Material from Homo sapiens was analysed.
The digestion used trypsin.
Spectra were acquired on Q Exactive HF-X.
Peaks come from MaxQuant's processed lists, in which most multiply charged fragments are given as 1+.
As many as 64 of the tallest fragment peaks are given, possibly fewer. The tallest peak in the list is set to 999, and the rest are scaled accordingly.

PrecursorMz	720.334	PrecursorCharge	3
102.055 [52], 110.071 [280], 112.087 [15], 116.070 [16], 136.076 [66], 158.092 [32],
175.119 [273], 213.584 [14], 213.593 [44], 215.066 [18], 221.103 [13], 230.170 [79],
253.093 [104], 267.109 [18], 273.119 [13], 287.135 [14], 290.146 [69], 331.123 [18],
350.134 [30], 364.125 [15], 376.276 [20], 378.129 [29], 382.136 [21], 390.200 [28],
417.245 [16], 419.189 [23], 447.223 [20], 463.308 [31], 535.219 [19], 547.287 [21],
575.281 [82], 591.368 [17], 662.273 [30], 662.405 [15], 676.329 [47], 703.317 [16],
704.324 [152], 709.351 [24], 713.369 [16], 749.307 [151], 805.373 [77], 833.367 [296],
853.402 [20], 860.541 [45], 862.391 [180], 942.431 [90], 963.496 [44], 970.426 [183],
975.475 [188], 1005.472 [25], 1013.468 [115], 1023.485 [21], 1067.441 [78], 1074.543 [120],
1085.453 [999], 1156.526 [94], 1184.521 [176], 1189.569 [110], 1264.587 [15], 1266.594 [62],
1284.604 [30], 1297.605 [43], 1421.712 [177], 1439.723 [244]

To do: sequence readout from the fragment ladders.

The precursor, m/z 720.334 with charge state 3+, has neutral mass 2157.980 Da.

For the y series, read from the C-terminus and start from water plus a proton (19.018):
y1 175.119: +156.101 = R
y2 290.146: +115.027 = D
y3 419.189: +129.043 = E
y5 662.273: +243.084 = maybe D + Q, or E + N, or G + W; order not shown
y6 749.307: +87.034 = S
y7 862.391: +113.084 = L/I
y8 975.475: +113.084 = L/I
y9 1074.543: +99.068 = V
y10 1189.569: +115.026 = D
The gap from the last y ion to the whole peptide (MH+) is 969.42, which corresponds to a stretch that the mass alone does not identify

b ladder, read from the N-terminal end, beginning with a proton (1.007):
b1 390.200: +389.193 = C(+57.02) with the terminal +229.16
b2 447.223: +57.023 = G
b3 575.281: +128.058 = Q
b4 704.324: +129.043 = E
b5 833.367: +129.043 = E
b6 970.426: +137.059 = H
b7 1085.453: +115.027 = D
b8 1184.521: +99.068 = V
b9 1297.605: +113.084 = L/I

These steps get as far as (tmt)-C(cam)GQEEHDVLLS<243.084>EDR, leaving the gaps open. L is written for L/I.

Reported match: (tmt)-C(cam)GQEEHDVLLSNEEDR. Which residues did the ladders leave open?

243.084 = NE (calculated 243.086)
Calculated mass 2157.980 Da; observed 2157.980 Da.

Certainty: secure, 99%
Assigned peaks: 102.055 (imm(E)); 110.071 (imm(H)); 112.087 (imm(R-NH3)); 158.092 (y1-NH3); 175.119 (y1); 230.170 (tag ion); 253.093 (internal-HD); 267.109 (internal-EH); 273.119 (y2-NH3); 290.146 (y2); 331.123 (internal-SNE); 364.125 (internal-EHD-H2O); 382.136 (internal-EHD); 390.200 (b1); 419.189 (y3); 447.223 (b2); 547.287 (a3); 575.281 (b3); 662.273 (y5); 676.329 (a4); 704.324 (b4); 749.307 (y6); 805.373 (a5); 833.367 (b5); 862.391 (y7); 942.431 (a6); 970.426 (b6); 975.475 (y8); 1067.441 (b7-H2O); 1074.543 (y9); 1085.453 (b7); 1156.526 (a8); 1184.521 (b8); 1189.569 (y10); 1297.605 (b9)